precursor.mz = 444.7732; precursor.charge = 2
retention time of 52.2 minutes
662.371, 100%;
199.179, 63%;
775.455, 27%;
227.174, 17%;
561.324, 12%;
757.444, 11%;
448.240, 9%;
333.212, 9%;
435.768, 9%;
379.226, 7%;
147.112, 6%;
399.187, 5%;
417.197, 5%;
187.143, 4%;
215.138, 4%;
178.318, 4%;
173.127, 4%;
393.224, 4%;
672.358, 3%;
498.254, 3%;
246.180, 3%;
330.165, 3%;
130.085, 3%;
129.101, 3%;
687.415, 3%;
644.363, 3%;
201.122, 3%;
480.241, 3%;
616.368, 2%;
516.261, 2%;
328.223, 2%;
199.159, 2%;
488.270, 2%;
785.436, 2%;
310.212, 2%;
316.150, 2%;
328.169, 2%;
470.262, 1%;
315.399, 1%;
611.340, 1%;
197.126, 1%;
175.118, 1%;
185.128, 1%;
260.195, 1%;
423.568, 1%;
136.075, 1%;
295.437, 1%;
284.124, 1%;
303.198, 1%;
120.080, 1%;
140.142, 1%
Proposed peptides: {"LLTLDSVK": "99%"}
Modified residues: none | Molecular formula: C40H73N9O13 | Precursor error: -1.1 ppm | Backbone bonds with an ion: 7 of 7 | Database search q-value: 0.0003
Annotated peaks:
y1 147.112
y2 246.180
y3 333.212
y4 448.240
y5 561.324
y6 662.371
y7 775.455
b2 227.174
b3 328.223
y1-H2O 129.101
y1-NH3 130.085
y6-H2O 644.363
y7-H2O 757.444
y7-H2O²⁺ 379.226
b3-H2O 310.212
a2 199.179
precursor-H2O²⁺ 435.768
internal LT-CO 187.143
internal LT 215.138
internal LDS 316.150
internal TLD 330.165
internal TLDS 417.197

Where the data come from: Species in the dataset: Yarrowia lipolytica and Rhodotorula toruloides. The enzyme used for digestion was trypsin. Fragmentation = HCD.